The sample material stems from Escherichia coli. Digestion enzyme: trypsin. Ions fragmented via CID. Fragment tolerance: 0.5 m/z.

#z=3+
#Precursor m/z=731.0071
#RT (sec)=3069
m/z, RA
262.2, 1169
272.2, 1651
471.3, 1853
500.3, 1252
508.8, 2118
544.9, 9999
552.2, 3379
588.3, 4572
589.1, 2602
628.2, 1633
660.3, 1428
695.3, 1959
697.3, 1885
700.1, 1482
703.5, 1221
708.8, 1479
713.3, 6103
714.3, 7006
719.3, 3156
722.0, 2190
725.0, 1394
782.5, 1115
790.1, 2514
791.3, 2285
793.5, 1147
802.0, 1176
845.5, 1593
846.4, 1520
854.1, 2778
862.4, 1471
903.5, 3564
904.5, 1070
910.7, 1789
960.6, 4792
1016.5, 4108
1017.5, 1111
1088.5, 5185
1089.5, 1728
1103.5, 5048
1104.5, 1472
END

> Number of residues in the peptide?
20 residues long.

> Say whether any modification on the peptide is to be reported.
Yes, it is modified: oxidation on M1.

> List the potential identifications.
M[+15.9949]EQAIADAGLSPEAYQNNPR
Probability correct: 99%
Alternatives: -

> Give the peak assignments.
y9(2+) 544.9
y9 1088.5
b11 1103.5
b18(2+) 960.6
y10(2+) 588.3
b10 1016.5
b17(2+) or b9 903.5
b11(2+) 552.2
b10(2+) 508.8
y9 M+1 1089.5
y2 272.2
y5 628.2
y13(2+) 708.8
b11 M+1 1104.5
y7 862.4
b6 660.3
p-H2O(3+) 725.0
y4 500.3
y15(2+) 802.0
b15(2+) 782.5
b10 M+1 1017.5

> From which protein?
3-oxoacyl-[acyl-carrier-protein] synthase 1 (fabB, P0A953), residues 79 to 98.

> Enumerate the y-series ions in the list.
y2, y4, y5, y7, y9, y10, y13 and y15.

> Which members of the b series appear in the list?
b6, b10, b11, b15 and b18.

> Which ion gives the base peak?
Identity of m/z 544.9: y9(2+) - the last 9 residues (PEAYQNNPR), charge 2+.